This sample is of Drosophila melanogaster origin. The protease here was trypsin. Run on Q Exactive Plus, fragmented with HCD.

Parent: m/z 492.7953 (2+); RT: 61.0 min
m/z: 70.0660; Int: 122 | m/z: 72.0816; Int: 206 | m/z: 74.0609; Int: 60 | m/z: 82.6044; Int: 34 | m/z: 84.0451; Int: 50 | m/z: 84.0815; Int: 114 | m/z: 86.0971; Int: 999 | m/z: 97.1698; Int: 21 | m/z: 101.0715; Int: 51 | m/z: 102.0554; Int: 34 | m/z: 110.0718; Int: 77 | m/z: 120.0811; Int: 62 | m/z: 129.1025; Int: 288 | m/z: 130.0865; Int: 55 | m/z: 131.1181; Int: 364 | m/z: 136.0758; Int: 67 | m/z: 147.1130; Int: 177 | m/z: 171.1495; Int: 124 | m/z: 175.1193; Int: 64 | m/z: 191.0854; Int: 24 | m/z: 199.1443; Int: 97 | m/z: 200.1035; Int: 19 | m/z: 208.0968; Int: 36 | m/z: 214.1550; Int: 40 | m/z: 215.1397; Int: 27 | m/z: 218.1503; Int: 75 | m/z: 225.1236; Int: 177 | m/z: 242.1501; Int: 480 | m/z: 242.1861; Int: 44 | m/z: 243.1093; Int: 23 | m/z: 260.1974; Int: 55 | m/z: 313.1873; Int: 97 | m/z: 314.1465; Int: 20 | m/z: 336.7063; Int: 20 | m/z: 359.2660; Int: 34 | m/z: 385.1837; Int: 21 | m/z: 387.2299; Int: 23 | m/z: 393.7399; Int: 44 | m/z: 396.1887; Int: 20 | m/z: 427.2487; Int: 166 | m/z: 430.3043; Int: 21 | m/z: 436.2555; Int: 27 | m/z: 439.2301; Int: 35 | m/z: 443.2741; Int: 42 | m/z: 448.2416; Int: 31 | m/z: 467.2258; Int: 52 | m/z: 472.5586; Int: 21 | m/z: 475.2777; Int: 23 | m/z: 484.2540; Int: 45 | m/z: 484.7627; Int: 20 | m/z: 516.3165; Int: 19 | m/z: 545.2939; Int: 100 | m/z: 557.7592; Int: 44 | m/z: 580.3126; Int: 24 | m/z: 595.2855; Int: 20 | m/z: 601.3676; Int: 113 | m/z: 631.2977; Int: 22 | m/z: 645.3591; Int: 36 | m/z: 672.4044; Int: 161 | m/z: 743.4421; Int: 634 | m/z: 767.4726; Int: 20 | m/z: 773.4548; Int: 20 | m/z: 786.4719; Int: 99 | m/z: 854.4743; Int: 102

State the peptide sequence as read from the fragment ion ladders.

With a charge of 2+, the precursor at m/z 492.7953 amounts to 983.576 Da as a neutral molecule.

y-ion ladder, read starting at the C-terminus, from H2O plus a proton (19.018):
y1 147.1130: +128.0952 = K
y2 260.1974: +113.0844 = L/I
y3 359.2660: +99.0686 = V
y4 430.3043: +71.0383 = A
y6 601.3676: +171.0633 = a gap consistent with G + N
y7 672.4044: +71.0368 = A
y8 743.4421: +71.0377 = A
Gap from the last y ion to MH+: 241.14 = a gap consistent with L/I + Q

Stepping through the b ions from the N-terminus, beginning from a proton (1.007):
b2 242.1501: +241.1428 = a gap consistent with L/I + Q
b3 313.1873: +71.0372 = A

So far the sequence reads <241.1428>AA<171.0633>AVLK, with masses in place of the unread parts. Any L could be I.

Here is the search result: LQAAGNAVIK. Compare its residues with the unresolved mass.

The gap of 241.1428 is LQ, calculated 241.143.
The gap of 171.0633 is GN, calculated 171.064.
Total: 983.576 Da calculated, 983.576 Da from the precursor.

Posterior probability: 0.99
What each peak is:
mz,ion
72.0816,imm. V
84.0451,imm. Q-NH3
84.0815,imm. K-NH3
86.0971,imm. L/I
101.0715,imm. Q
129.1025,y1-H2O
130.0865,y1-NH3
147.1130,y1
200.1035,internal QA
214.1550,a2
225.1236,b2-NH3
242.1501,b2
242.1861,y2-H2O
243.1093,internal AGN
260.1974,y2
313.1873,b3
314.1465,internal AAGN
336.7063,y7++
359.2660,y3
430.3043,y4
436.2555,y9++
601.3676,y6
672.4044,y7
743.4421,y8
854.4743,y9-NH3